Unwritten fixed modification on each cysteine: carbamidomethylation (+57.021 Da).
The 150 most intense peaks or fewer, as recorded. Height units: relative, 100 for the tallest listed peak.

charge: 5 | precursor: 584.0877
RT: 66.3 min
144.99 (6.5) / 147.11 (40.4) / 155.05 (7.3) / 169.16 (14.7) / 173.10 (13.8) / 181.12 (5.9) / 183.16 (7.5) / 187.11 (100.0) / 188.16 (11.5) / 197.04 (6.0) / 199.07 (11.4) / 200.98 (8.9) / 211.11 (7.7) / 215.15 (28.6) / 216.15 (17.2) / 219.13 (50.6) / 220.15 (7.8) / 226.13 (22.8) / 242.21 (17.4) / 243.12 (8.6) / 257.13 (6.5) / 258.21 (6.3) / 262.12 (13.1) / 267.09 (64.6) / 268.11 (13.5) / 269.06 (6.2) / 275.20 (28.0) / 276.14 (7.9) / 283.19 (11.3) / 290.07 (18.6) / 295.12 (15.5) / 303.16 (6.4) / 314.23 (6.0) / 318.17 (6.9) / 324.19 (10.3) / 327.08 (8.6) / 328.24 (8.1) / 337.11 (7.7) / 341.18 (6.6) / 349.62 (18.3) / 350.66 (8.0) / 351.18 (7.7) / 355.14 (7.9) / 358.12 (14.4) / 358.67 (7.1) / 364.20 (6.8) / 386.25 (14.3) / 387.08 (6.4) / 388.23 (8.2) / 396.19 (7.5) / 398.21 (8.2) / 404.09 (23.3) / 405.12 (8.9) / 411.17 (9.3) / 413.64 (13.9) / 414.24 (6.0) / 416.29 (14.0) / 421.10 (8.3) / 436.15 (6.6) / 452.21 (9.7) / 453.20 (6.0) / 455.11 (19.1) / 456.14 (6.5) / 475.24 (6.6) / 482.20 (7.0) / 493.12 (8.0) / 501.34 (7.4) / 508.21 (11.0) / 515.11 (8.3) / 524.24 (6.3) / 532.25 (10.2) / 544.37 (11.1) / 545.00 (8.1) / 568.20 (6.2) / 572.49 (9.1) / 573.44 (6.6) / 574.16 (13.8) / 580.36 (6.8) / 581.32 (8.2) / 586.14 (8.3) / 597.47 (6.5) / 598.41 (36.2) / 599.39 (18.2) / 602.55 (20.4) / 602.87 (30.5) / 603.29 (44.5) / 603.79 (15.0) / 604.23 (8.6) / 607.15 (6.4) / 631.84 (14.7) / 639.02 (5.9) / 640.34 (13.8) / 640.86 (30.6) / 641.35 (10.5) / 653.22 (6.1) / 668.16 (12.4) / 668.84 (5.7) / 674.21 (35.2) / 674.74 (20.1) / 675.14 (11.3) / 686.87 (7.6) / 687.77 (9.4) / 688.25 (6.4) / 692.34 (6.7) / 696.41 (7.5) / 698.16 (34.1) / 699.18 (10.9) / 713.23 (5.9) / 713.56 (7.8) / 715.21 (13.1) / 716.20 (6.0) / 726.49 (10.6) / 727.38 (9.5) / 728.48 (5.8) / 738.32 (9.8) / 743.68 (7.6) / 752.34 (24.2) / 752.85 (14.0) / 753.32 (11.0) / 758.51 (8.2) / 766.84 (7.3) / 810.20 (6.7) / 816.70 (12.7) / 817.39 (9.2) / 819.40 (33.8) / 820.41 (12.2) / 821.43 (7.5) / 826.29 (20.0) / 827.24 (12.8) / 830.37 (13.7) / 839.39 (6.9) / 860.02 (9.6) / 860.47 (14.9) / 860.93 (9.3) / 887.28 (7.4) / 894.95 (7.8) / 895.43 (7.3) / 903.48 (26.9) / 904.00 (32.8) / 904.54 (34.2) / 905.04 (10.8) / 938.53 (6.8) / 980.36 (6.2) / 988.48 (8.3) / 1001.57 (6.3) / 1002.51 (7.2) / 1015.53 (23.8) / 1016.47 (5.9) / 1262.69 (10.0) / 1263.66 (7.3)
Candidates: {"YMCENQATISSKLQTCCDKPLLKK": "99%"}
Modified residues: only the fixed ones; Formula: C122H206N34O40S4; Theoretical neutral mass: 2915.4013 Da; Mass error: +0.3 ppm; Matched intensity: 26%; Bonds covered: 17 of 23; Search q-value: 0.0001; Source protein: Albumin (Alb, P07724); Organism: Mus musculus; Observed mass: 2915.402 Da; Order taken from the database: Y1-M2, E4-N5, T8-I9, L13-Q14, T15-C16, C17-D18
Peak assignments: 147.11 y1, 267.09 a2, 275.20 y2, 295.12 b2, 388.23 y3, 455.11 b3, 456.14 b3 iso1, 501.34 y4, 581.32 y9²⁺ or y5-NH3, 598.41 y5, 599.39 y5 iso1, 602.87 y15³⁺, 631.84 y10²⁺, 674.21 y17³⁺, 698.16 b5, 699.18 b5 iso1, 726.49 y6, 752.34 y12²⁺, 816.70 y13²⁺, 826.29 b6, 827.24 b6 iso1, 860.02 y14²⁺, 903.48 y15²⁺, 980.36 b8-H2O, 1001.57 y8, 1262.69 y10, 1263.66 y10 iso1

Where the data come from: The sample comes from Mus musculus. Digested with trypsin. Fragments were measured at unit resolution, so match them within 0.5 m/z.